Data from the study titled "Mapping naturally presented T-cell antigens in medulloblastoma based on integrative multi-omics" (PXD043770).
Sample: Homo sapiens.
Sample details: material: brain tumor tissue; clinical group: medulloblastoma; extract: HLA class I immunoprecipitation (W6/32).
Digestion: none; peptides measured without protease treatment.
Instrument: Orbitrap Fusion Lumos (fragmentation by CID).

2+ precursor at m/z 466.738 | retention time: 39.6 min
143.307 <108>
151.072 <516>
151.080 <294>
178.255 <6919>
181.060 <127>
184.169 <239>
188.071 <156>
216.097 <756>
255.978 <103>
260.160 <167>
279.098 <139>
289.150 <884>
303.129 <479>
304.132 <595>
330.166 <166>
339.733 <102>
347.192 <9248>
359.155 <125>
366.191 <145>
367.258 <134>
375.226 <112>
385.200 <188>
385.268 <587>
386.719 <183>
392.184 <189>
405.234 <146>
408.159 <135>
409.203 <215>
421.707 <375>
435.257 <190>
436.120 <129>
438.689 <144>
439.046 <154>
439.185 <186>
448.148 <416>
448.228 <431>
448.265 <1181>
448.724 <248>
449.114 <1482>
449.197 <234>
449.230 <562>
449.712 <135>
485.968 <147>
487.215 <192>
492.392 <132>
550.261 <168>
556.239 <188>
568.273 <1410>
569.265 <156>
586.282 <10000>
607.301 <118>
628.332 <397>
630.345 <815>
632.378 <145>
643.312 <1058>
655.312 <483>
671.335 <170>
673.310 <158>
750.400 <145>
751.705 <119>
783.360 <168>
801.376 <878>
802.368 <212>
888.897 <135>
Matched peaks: 260.16 y2 | 347.19 y3 | 630.35 y6 | 216.10 b2 | 303.13 b3 | 487.22 b5 | 586.28 b6 | 673.31 b7 | 801.38 b8 | 330.17 y3-17 | 568.27 b6-18 | 783.36 b8-18
Rank 1: SQSPSVSQL
Confidence in the match: almost certain, 99%
Calculated monoisotopic mass: 931.4611 Da
Backbone bonds with an ion: 6 of 8
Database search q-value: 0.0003
Protein's organism: Homo sapiens